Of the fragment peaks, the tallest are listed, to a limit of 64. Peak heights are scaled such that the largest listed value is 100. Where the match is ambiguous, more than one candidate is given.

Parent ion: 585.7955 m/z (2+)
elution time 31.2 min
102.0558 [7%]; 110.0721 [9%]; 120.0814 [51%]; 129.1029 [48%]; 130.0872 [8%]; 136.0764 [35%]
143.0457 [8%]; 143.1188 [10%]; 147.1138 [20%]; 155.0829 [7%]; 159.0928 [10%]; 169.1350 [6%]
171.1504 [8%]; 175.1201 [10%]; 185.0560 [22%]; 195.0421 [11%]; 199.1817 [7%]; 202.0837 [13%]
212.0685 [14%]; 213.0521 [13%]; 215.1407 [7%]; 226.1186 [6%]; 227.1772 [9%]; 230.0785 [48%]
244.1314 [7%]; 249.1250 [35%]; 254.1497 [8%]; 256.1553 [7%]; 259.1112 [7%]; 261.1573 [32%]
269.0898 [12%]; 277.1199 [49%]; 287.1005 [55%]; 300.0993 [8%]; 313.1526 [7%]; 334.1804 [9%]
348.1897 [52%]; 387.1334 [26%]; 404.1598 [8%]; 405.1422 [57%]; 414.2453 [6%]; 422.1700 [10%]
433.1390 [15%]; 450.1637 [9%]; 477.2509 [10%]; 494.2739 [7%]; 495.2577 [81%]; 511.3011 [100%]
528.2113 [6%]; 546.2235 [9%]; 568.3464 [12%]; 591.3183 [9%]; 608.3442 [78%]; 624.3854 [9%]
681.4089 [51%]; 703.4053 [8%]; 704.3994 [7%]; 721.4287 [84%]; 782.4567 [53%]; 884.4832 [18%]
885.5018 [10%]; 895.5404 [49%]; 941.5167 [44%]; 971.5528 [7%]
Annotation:
y1: 147.1138
y2: 261.1573
y3: 348.1897
y4: 495.2577
y5: 608.3442
y6: 721.4287
y8: 941.5167
b2: 230.0785
b3: 287.1005
b4: 450.1637
y1-H2O: 129.1029
y1-NH3: 130.0872
y2-NH3: 244.1314
y4-H2O: 477.2509
y5-NH3: 591.3183
y6-NH3: 704.3994
b2-H2O: 212.0685
b2-NH3: 213.0521
b3-H2O: 269.0898
b4-NH3: 433.1390
b5-NH3: 546.2235
a2: 202.0837
a4: 422.1700
internal-LL-CO: 199.1817
internal-LL: 227.1772
internal-GYL: 334.1804
imm F: 120.0814
imm Y: 136.0764
Best hit: DNGYLLFSNK [99%]
PTMs: none
Formula: C53H79N13O17
Precursor mass error: +4.1 ppm
Residues the ladder does not order: D1-N2
Likely co-fragmented peptide: FELTGLPPAAR, charge 2, m/z 586.33; its peaks: y1 175.1201, b2 277.1199, y4 414.2453, y5 511.3011, y6 624.3854, y7 681.4089, y8 782.4567, y9 895.5404

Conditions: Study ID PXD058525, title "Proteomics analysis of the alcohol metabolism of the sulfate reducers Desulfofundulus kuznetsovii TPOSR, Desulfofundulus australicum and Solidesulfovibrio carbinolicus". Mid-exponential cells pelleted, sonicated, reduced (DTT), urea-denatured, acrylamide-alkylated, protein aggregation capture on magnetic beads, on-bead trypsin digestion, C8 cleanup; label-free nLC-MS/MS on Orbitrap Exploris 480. Conditions of this sample: material: cells; genotype: wild type; treatment: electron donor: methanol; dose: 20 mM; medium: sulfate basal medium with cobalt and vitamin B12; time: mid-exponential phase. Proteolytic enzyme: trypsin. Instrument and fragmentation method: Orbitrap Exploris 480, HCD.